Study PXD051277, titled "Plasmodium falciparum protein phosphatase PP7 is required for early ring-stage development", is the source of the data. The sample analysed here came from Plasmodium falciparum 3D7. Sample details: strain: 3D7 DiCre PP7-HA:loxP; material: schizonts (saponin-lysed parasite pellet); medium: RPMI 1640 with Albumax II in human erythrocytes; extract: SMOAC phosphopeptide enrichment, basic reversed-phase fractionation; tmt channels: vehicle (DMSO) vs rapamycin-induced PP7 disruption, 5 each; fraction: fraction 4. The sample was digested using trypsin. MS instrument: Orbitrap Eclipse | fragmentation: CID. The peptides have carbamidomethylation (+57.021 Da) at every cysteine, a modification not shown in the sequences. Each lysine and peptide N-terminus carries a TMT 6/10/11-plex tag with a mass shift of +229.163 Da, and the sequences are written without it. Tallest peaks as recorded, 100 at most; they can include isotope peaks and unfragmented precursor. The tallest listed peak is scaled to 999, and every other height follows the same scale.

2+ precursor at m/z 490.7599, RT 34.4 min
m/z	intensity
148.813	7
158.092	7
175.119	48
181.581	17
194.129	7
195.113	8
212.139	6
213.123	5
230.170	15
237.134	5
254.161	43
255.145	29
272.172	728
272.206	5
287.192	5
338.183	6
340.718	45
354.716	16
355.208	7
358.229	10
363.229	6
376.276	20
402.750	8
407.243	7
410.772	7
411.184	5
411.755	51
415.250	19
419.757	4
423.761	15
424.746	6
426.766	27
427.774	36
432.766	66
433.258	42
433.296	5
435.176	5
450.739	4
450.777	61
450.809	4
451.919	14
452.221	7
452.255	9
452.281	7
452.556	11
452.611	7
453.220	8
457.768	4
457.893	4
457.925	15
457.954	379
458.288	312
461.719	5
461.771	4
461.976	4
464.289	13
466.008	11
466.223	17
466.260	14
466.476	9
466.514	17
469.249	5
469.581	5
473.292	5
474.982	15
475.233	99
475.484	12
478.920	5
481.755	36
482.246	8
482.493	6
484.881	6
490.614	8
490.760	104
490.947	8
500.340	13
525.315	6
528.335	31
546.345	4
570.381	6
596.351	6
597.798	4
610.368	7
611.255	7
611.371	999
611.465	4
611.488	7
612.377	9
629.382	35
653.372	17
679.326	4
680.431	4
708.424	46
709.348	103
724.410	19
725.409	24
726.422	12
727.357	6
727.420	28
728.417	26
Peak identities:
* 611.37 = b(5)-H3PO4
* 272.17 = y(2)
* 490.76 = parent++
* 709.35 = b(5)
* 175.12 = y(1)
* 708.42 = b(6)-H3PO4
* 254.16 = y(2)-H2O
* 481.76 = parent-H2O++
* 528.34 = b(4)
* 255.15 = y(2)-NH3
* 415.25 = b(3)
* 230.17 = tag ion
* 500.34 = a(4)
* 358.23 = b(2)
* 612.38 = b(5)-H3PO4 isotope
* 482.25 = parent-NH3++
* 355.21 = y(3)-H3PO4
* 158.09 = y(1)-NH3
* 525.32 = y(5)-H3PO4
* 596.35 = y(6)-H3PO4
* 287.19 = b(1)
* 435.18 = y(3)-H2O
Assignment: GAGLT[+79.9663]PR - 98%
Mass error: -0.2 ppm | Matched intensity: 56% | Backbone bonds with an ion: 6 of 6 | Protein's organism: Plasmodium falciparum